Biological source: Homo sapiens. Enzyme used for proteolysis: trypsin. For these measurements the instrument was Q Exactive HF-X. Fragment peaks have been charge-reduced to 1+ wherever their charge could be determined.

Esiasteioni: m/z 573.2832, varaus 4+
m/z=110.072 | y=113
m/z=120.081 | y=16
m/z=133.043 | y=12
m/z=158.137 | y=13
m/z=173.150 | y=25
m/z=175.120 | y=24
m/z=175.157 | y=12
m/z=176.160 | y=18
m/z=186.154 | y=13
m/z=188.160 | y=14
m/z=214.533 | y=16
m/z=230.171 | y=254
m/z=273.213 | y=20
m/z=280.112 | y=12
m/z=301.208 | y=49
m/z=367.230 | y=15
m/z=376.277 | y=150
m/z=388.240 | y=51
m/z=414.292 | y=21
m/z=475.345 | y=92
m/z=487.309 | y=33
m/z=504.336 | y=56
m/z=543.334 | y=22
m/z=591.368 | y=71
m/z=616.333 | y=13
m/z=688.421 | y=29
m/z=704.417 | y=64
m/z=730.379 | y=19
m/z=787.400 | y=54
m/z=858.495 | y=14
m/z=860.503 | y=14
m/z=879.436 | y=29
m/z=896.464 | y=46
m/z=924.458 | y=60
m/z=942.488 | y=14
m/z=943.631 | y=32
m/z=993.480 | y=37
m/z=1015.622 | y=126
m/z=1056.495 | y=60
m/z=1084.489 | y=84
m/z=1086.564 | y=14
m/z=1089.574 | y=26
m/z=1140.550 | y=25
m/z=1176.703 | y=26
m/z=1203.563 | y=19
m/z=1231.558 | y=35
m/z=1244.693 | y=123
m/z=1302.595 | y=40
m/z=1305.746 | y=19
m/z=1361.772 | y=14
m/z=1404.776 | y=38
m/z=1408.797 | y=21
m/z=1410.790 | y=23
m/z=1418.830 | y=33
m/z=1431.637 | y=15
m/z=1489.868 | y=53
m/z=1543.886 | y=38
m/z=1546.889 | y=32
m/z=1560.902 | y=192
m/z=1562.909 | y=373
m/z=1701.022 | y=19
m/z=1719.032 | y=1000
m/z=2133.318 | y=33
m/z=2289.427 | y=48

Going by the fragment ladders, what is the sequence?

The neutral mass calculated from the precursor m/z 573.2832 and charge 4+ is 2289.104 Da.

y series | from C-terminus | start H2O + H+ (19.018):
y1 376.277: +357.259 = K(+229.16)
y2 504.336: +128.059 = Q
y3 591.368: +87.032 = S
y4 688.421: +97.053 = P
Delta mass, final y ion to intact peptide (MH+): 1601.69 = an open gap

We read the b series from the N-terminus, starting from a proton (1.007):
b2 388.240: +387.233 = a gap, perhaps A + S, or G + T, after taking off the terminal +229.16
b4 616.333: +228.093 = a gap, perhaps D + L/I, or E + V, or M + P, or N + N
b5 730.379: +114.046 = N
b6 787.400: +57.021 = G
b7 924.458: +137.058 = H
b8 1084.489: +160.031 = C(+57.02)
b9 1231.558: +147.069 = F
b10 1302.595: +71.037 = A
b11 1431.637: +129.042 = E

Between the cleavages of b 1431.637 and y 688.421, by the precursor mass: 171.06 = a gap, perhaps G + N

Sequence with mass gaps: [gap 387.233][gap 228.093]NGHC[Carbamidomethyl]FAE[gap 171.06]PSQK[TMT6plex].

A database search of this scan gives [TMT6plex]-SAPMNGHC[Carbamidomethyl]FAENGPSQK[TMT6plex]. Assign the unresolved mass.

387.233 = [TMT6plex]-SA (calculated 387.232)
228.093 = PM (calculated 228.093)
171.06 = NG (calculated 171.064)
Peptide mass: 2289.104 Da (calculated).

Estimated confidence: 0.98
Interpreted peaks: 376.28 is y1; 504.34 is y2; 591.37 is y3; 688.42 is y4; 388.24 is b2; 616.33 is b4; 730.38 is b5; 787.40 is b6; 924.46 is b7; 1084.49 is b8; 1231.56 is b9; 1302.60 is b10; 1431.64 is b11; 487.31 is y2-NH3; 896.46 is a7; 1056.50 is a8; 1203.56 is a9; 110.07 is Imm-H; 120.08 is Imm-F; 133.04 is Imm-C(cam); 230.17 is tag ion